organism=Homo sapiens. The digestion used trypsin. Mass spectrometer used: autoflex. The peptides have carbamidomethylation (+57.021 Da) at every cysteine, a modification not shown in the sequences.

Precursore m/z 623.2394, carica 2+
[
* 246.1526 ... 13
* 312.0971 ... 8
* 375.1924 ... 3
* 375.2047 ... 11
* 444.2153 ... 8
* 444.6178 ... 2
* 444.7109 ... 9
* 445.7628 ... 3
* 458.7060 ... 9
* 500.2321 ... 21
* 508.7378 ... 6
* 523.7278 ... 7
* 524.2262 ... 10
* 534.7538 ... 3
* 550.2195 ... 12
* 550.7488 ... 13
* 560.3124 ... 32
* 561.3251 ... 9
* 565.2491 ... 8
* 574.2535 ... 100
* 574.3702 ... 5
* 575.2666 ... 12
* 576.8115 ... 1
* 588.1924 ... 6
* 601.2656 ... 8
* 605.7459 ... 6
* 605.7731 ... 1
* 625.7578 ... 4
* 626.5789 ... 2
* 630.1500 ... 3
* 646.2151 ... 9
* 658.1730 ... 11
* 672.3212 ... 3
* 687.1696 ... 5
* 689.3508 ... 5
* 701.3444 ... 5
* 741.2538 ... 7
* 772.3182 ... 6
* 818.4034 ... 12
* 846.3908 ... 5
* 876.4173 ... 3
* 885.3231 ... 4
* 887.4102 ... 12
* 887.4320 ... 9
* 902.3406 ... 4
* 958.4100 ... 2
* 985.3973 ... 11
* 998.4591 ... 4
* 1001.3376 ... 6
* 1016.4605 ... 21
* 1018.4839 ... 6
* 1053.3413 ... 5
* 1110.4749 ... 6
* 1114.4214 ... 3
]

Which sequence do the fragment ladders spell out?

The precursor m/z of 623.2394 at charge 2+ translates to a neutral mass of 1244.464 Da.

y ladder, read from the C-terminal end, beginning with water plus a proton (19.018):
y2 246.1526: +227.1348 = perhaps A + R, or L/I + N, or Q + V (order unknown)
y3 375.2047: +129.0521 = E
y5 560.3124: +185.1077 = perhaps G + K (order unknown)
y6 689.3508: +129.0384 = E
y7 818.4034: +129.0526 = E
y8 985.3973: +166.9939 = S(+79.97)
y9 1114.4214: +129.0241 = E
MH+ - last y ion: 131.05 = M

Reading, N- to C-terminus: MES[Phospho]EE[185.1077 Da]E[227.1348 Da] (unresolved stretches are given as masses).

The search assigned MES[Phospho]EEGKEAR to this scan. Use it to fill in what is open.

185.1077: GK, 185.116 by calculation
227.1348: AR, 227.138 by calculation
Its calculated mass is 1244.474 Da, and the precursor gives 1244.464.

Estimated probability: 99%
Peak assignments:
| m/z | ion |
|---|---|
| 574.25 | parent-H3PO4++ |
| 560.31 | y5 |
| 1016.46 | y9-H3PO4 |
| 246.15 | y2 |
| 818.40 | y7 |
| 985.40 | y8 |
| 375.20 | y3 |
| 887.43 | y8-H3PO4 |
| 444.22 | y8-H3PO4++ |
| 508.74 | y9-H3PO4++ |
| 588.19 | b5-H3PO4 |
| 1053.34 | b9-H2O |
| 689.35 | y6 |
| 902.34 | b8-H3PO4 |
| 1114.42 | y9 |
| 672.32 | y6-NH3 |